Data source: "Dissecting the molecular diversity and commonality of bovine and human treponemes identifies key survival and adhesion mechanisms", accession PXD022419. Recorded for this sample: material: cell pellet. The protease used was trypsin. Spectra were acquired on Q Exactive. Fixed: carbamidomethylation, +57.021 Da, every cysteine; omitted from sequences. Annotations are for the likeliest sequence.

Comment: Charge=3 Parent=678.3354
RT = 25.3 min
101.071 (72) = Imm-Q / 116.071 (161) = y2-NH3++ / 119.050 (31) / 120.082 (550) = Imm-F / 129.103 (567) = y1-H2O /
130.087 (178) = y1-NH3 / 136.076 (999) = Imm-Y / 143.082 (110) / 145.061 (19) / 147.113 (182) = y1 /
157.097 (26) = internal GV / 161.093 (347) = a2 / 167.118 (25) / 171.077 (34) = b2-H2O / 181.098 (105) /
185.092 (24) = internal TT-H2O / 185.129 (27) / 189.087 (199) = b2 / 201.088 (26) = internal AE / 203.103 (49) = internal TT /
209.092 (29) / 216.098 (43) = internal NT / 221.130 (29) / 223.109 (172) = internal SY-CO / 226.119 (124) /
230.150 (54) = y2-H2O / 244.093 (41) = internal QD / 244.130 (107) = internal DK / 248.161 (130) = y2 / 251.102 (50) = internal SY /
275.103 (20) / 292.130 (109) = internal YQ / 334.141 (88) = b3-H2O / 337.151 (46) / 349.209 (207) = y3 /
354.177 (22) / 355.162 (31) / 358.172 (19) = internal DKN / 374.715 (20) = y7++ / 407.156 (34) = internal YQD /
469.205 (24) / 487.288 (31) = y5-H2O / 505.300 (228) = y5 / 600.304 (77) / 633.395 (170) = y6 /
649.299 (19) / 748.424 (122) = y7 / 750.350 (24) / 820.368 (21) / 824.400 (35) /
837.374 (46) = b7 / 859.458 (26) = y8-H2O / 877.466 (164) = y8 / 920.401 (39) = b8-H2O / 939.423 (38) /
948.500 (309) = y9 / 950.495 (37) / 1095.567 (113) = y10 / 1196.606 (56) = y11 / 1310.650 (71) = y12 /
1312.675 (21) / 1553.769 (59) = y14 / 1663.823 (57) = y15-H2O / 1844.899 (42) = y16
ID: TSYQDKNTFAEDKGVTTK (0.99)
Mods: none; Elemental formula: C87H137N23O33; Share of listed intensity explained: 87%; Neutral mass: 2031.984 Da; Residues whose order the peaks leave open: T1-S2, Y3-Q4, D5-K6, G14-V15